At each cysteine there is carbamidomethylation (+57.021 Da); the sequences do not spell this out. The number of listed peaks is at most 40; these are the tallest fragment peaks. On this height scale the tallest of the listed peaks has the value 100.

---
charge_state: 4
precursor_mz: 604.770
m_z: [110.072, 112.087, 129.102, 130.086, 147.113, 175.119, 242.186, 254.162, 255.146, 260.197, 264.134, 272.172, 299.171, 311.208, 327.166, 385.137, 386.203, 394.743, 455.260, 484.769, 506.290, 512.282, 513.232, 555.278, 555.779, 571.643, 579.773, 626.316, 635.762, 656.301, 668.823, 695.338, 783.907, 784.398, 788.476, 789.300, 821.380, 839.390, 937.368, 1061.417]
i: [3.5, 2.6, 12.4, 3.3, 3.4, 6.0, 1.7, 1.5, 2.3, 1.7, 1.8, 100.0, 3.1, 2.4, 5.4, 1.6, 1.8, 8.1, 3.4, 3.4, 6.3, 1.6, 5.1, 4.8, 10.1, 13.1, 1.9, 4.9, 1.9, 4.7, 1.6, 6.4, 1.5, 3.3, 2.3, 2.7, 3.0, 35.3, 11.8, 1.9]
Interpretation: no confident match
Observed mass: 2415.051 Da

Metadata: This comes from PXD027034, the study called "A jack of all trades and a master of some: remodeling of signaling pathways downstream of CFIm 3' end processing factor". Source species: Homo sapiens. Sample details: material: cultured cells (cell line). MS used: Q Exactive HF.